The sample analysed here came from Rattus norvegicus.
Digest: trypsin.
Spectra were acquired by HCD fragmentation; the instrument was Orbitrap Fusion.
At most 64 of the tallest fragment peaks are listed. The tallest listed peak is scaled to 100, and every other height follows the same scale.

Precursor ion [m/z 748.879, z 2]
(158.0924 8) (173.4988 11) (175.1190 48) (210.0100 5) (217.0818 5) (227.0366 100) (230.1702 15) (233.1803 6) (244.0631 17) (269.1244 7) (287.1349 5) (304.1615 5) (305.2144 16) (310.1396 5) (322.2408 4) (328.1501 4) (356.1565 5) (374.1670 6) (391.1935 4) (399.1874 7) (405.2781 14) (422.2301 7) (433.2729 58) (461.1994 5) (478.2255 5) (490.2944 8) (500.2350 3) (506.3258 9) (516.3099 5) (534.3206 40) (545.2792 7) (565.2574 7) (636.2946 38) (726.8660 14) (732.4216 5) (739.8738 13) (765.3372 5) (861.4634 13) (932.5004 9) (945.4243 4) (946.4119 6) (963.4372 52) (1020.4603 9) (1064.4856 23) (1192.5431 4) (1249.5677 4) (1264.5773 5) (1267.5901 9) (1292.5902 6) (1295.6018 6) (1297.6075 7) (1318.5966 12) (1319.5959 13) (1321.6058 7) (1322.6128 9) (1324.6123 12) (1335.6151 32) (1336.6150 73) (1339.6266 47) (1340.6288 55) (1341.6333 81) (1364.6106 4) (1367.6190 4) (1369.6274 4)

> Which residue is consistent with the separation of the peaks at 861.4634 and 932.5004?
Subtraction gives 71.0370, which matches the residue mass of alanine (A) (71.0371).

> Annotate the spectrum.
158.0924 y1-NH3, 175.1190 y1, 287.1349 y2-NH3, 304.1615 y2, 305.2144 whole tag, 310.1396 y6-NH3(2+), 328.1501 PTE internal, 374.1670 y3-NH3, 391.1935 y3, 399.1874 PTEA internal, 405.2781 a1, 433.2729 b1, 461.1994 y4-NH3, 478.2255 y4, 506.3258 a2, 516.3099 b2-H2O, 534.3206 b2, 565.2574 y5, 636.2946 y6, 732.4216 b4, 739.8738 parent-H2O(2+), 765.3372 y7, 861.4634 b5, 932.5004 b6, 945.4243 y9-H2O, 946.4119 y9-NH3, 963.4372 y9, 1064.4856 y10

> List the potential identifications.
1. [TMTpro]-QTPTEASSSER [99%]

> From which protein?
TSC22 domain family protein 1 (Tsc22d1, P62501), residues 445 to 455.

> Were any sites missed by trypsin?
No.

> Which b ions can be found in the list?
b1, b2, b4, b5 and b6.